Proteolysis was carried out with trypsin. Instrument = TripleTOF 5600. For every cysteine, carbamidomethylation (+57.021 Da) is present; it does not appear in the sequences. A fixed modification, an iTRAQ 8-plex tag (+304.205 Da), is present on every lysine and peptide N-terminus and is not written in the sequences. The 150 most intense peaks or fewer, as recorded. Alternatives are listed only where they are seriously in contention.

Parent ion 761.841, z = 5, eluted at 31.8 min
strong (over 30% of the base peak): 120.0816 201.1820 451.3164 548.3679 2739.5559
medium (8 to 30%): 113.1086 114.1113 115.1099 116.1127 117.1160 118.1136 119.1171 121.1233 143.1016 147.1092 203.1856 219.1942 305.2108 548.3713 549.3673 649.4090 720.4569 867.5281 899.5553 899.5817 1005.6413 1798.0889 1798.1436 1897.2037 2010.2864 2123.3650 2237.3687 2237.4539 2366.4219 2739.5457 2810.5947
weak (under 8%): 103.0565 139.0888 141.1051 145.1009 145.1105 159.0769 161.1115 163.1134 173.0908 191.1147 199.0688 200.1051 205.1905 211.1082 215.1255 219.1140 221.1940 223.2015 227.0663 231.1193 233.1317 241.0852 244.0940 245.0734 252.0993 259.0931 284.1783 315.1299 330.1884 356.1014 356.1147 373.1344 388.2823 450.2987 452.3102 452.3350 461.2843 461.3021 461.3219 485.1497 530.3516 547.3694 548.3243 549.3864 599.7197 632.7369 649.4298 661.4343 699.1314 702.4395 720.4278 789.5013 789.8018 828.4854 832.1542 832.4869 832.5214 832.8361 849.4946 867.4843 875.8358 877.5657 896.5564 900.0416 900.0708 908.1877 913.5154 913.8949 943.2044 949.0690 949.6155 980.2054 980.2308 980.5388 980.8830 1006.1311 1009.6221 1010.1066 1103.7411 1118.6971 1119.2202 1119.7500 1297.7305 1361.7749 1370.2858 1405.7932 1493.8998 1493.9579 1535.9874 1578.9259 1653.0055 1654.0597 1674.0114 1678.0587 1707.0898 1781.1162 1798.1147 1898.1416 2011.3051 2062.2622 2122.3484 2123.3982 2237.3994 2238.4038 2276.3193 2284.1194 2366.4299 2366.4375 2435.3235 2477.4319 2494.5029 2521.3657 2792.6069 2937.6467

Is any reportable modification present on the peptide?
No, nothing to report.

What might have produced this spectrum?
1. RKPIKFDVLLNEEEDAQFATPK (very high)

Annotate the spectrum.
451.3164 -> y1 | 548.3713 -> y2 | 649.4090 -> y3 | 720.4569 -> y4 | 867.5281 -> y5 | 461.3219 -> b1 | 1103.7411 -> b4 | 1798.1436 -> b7 | 899.5817 -> b7 2+ | 1897.2037 -> b8 | 2010.2864 -> b9 | 1005.6413 -> b9 2+ | 2123.3982 -> b10 | 2237.3994 -> b11 | 1119.2202 -> b11 2+ | 2366.4375 -> b12 | 789.5013 -> b12 3+ | 832.5214 -> b13 3+ | 2739.5559 -> b15 | 1370.2858 -> b15 2+ | 2810.5947 -> b16 | 1405.7932 -> b16 2+ | 980.2308 -> b17 3+ | 1578.9259 -> b19 2+ | 702.4395 -> y4-H2O | 849.4946 -> y5-H2O | 1781.1162 -> b7-NH3 | 1361.7749 -> b15-NH3 2+ | 2792.6069 -> b16-H2O | 315.1299 -> internal-DAQ | 373.1344 -> internal-NEE | 305.2108 -> whole tag | 113.1086 -> tag reporter | 114.1113 -> tag reporter | 115.1099 -> tag reporter | 116.1127 -> tag reporter | 117.1160 -> tag reporter | 118.1136 -> tag reporter | 119.1171 -> tag reporter | 2011.3051 -> b9 iso1 | 2238.4038 -> b11 iso1

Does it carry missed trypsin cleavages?
Yes: after R1 and K5 (2 in all).

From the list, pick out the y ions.
y1, y2, y3, y4 and y5.

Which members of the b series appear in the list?
b1, b4, b7, b8, b9, b10, b11, b12, b13, b15, b16, b17 and b19.